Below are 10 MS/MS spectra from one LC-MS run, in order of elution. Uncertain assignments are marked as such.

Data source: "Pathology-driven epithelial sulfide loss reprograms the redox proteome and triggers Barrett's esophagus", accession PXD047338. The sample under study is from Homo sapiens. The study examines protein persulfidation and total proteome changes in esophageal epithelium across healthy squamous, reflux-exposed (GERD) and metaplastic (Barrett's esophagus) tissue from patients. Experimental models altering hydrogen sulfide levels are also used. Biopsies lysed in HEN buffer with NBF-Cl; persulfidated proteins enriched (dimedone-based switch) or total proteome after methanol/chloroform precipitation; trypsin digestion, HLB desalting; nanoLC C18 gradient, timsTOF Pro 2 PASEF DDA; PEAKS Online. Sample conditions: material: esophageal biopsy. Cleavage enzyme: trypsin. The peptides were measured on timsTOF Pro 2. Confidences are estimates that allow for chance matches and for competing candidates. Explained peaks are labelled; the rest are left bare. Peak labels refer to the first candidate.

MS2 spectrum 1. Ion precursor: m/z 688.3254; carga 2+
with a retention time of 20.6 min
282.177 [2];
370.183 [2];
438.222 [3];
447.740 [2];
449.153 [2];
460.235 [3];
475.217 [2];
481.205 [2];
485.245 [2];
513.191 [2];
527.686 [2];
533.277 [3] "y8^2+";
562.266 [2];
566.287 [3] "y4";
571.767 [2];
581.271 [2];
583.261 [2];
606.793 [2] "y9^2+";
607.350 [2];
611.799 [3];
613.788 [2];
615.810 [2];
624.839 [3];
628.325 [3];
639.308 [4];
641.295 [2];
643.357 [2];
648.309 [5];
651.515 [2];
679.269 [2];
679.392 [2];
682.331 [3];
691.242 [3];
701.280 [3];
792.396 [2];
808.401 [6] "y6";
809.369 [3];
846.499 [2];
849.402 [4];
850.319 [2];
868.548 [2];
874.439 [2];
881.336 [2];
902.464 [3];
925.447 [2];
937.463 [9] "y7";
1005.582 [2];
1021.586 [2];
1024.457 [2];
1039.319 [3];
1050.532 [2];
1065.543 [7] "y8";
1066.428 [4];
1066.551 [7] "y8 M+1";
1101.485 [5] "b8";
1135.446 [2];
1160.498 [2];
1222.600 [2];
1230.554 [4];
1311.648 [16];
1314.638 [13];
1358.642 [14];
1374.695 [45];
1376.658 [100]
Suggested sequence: YM(ox)KELEQYQK
Probability correct: 0.90
Other contenders: none
Chemical formula: C61H94N14O20S
Precursor mass error: -9.2 ppm
Matched intensity: 12%
Protein's organism: Homo sapiens

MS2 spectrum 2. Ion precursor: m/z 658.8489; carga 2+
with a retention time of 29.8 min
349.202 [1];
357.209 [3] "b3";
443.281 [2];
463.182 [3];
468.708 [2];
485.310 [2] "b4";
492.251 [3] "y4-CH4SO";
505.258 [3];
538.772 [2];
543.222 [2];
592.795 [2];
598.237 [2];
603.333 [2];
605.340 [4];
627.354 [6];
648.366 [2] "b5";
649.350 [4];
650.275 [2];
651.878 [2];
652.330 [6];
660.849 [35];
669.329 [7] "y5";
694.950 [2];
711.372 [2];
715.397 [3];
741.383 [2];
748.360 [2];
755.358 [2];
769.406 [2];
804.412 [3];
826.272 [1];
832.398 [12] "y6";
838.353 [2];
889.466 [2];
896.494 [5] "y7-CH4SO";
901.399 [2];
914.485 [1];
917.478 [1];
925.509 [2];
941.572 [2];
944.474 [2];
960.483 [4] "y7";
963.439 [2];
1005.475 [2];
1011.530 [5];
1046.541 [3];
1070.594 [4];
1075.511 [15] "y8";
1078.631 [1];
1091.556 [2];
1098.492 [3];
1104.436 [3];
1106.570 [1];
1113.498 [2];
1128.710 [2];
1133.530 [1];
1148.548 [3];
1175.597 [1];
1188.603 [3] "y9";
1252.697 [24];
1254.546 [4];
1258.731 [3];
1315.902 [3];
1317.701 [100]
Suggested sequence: KIDKYLYAM(ox)R
Probability correct: 0.90
Other contenders: none
Chemical formula: C60H97N15O16S
Precursor mass error: -9.6 ppm
Matched intensity: 17%
Protein's organism: Homo sapiens

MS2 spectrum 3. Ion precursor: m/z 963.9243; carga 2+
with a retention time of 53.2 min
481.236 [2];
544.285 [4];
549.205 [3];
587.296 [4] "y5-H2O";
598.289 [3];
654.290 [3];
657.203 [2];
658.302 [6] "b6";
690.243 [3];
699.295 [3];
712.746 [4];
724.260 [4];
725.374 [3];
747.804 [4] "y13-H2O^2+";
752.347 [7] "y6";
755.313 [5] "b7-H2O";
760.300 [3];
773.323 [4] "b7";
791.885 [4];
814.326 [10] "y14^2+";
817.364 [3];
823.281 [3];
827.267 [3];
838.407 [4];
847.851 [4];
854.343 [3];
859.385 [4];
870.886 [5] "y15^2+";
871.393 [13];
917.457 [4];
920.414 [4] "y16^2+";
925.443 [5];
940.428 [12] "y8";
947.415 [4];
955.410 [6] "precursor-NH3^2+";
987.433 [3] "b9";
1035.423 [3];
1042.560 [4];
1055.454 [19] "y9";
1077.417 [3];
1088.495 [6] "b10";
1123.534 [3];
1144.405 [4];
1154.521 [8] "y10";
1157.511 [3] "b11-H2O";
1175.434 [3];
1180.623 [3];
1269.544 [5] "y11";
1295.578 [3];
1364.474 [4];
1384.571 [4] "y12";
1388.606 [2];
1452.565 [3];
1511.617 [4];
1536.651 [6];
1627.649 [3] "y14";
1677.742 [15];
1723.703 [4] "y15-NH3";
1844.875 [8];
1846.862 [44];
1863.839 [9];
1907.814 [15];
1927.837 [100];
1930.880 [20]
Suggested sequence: SVLDQDDVDTSM(ox)EESLK
Probability correct: 0.99
Other contenders: none
Chemical formula: C77H127N19O36S
Precursor mass error: -3.7 ppm
Matched intensity: 26%
Protein's organism: Homo sapiens

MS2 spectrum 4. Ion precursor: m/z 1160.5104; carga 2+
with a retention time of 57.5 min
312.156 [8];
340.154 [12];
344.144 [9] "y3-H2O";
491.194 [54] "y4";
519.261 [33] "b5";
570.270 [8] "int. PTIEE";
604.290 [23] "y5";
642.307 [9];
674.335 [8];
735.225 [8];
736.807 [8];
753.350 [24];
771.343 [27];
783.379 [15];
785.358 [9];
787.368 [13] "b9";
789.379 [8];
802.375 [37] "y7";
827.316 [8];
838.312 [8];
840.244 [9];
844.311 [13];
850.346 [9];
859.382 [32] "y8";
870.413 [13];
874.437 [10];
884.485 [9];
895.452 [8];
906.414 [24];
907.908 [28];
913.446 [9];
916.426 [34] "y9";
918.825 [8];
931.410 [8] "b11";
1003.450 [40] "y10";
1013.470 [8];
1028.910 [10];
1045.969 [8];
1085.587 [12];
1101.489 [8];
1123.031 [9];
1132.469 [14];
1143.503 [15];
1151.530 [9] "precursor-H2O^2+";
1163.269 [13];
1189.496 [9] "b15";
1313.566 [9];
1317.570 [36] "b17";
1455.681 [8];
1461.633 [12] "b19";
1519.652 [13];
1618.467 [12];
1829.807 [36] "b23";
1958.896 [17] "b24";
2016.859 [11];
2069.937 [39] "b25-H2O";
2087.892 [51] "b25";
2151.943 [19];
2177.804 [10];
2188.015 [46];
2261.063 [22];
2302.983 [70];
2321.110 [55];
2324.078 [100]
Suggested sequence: LYQGGPGGGSGGGGSGASGGPTIEEVD
Probability correct: 0.90
Other contenders: none
Chemical formula: C95H146N28O40
Precursor mass error: -8.1 ppm
Matched intensity: 40%
Protein's organism: Homo sapiens

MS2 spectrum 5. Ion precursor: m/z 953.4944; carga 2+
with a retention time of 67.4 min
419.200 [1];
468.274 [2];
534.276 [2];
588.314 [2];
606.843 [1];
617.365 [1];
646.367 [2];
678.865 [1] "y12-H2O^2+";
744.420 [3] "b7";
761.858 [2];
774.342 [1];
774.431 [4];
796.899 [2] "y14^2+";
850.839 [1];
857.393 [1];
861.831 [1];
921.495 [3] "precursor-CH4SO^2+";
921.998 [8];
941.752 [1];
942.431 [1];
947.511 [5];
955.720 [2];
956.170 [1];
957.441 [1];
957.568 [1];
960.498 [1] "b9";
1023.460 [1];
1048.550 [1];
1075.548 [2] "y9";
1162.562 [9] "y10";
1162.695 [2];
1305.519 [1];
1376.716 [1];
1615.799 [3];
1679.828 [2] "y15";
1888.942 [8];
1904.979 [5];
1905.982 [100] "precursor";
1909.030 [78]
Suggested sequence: LLSAM(ox)LVSEGDLTEQKR
Probability correct: 0.90
Other contenders: none
Chemical formula: C80H140N22O29S
Precursor mass error: -7.1 ppm
Matched intensity: 46%
Protein's organism: Homo sapiens

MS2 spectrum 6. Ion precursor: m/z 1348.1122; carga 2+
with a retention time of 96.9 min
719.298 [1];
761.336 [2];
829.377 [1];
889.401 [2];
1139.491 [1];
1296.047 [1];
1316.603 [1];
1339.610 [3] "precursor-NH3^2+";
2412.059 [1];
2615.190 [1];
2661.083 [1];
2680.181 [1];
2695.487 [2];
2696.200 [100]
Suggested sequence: VNAFNQDITALM(ox)QGEETVGEEDIR
Probability correct: 0.60
Other contenders: none

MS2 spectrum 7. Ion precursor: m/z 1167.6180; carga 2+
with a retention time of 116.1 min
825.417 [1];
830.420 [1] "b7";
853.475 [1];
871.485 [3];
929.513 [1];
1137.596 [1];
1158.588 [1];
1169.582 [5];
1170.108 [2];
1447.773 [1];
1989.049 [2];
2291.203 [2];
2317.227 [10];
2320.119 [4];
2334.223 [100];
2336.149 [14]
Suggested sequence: ESKKEDLVFIFWAPESAPLK
Probability correct: 0.60
Other contenders: none

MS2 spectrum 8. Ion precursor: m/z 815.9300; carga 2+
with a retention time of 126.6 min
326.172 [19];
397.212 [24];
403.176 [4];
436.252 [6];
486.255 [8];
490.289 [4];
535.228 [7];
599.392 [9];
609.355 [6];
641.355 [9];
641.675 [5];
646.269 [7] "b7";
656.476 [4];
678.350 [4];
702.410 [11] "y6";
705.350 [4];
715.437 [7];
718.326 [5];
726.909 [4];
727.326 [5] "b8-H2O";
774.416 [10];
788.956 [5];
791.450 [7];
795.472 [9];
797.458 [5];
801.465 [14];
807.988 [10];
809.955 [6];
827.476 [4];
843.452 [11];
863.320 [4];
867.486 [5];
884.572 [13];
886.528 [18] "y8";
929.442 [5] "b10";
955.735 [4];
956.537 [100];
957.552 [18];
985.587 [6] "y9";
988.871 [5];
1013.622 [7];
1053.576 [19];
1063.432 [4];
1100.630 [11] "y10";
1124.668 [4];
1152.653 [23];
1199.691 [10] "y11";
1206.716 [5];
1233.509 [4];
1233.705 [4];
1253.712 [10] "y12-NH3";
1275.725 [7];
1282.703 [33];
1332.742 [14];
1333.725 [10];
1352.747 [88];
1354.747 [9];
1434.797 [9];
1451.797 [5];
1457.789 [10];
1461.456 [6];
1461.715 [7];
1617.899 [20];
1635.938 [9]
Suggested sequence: ASDSAVDVAIEILATR
Probability correct: 0.90
Other contenders: none
Chemical formula: C69H119N19O26
Precursor mass error: -7.3 ppm
Matched intensity: 11%
Protein's organism: Homo sapiens

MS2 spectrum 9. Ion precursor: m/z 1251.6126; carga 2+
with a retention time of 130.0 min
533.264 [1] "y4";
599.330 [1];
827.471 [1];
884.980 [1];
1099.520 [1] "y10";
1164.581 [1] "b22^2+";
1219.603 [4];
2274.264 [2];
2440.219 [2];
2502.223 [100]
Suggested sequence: (ac)-ADLLGSILSSM(ox)EKPPSLGDQETR
Probability correct: 0.60
Other contenders: none

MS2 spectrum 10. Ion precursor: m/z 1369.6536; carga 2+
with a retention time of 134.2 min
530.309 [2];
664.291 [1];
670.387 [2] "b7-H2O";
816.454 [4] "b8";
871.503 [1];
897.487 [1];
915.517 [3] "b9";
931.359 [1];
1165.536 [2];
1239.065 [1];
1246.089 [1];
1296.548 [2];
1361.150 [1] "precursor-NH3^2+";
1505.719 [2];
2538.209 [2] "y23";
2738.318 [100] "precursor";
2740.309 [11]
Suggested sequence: SLGLFGLQVPEEYGGLGFSNTM(ox)YSR
Probability correct: 0.60
Other contenders: none